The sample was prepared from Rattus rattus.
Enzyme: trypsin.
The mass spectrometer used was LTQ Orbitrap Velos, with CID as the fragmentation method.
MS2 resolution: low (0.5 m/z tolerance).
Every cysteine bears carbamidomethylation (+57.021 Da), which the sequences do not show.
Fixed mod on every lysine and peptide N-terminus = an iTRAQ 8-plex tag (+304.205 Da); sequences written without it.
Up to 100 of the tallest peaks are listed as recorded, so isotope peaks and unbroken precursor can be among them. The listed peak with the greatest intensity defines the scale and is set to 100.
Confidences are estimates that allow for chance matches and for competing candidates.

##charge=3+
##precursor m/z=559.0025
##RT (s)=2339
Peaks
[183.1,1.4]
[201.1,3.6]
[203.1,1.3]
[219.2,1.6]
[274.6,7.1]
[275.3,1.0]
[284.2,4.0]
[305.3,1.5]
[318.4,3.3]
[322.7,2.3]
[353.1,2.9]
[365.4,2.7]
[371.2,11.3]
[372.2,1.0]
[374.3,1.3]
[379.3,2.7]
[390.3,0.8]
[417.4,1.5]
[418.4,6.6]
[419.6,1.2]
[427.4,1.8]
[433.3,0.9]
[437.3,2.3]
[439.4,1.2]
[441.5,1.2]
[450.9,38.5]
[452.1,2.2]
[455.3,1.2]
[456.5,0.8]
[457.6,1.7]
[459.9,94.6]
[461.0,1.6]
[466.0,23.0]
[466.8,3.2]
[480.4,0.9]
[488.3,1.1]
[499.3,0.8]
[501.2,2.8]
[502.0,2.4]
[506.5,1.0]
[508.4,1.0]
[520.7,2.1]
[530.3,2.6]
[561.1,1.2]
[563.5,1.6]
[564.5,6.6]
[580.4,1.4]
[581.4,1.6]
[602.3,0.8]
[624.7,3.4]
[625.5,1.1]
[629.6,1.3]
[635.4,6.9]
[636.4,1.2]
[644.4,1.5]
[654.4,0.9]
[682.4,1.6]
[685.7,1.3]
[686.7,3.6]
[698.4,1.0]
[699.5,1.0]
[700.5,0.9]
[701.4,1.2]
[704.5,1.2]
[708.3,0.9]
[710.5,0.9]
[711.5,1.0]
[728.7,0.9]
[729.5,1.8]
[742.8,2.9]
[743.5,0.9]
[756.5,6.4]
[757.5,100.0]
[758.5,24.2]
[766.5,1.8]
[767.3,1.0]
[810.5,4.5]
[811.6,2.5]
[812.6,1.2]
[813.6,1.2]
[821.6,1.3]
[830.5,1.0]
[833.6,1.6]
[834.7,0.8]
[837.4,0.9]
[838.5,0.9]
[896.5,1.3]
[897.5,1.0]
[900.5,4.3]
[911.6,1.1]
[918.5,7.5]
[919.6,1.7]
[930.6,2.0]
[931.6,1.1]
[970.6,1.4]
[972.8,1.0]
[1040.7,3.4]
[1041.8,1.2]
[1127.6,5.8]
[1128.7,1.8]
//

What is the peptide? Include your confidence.
IEPIPGESPK
Conf.: 99%

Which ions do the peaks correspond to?
318.4: y3²⁺; 418.4: b1; 450.9: y6-H2O²⁺; 459.9: y6²⁺; 564.5: b8²⁺; 635.4: y3; 636.4: y3 M+1; 757.5: b4; 758.5: b4 M+1; 900.5: y6-H2O; 918.5: y6; 919.6: y6 M+1; 1040.7: b7; 1041.8: b7 M+1; 1127.6: b8

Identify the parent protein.
Eukaryotic translation initiation factor 5B (Eif5b, B2GUV7, Rattus norvegicus), residues 1157 to 1166 (shared; other genes: 2).

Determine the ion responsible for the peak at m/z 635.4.
The ion y3 accounts for m/z 635.4: the last 3 residues (SPK), charge 1+.

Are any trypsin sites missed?
Count: 0.

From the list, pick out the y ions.
y3 and y6.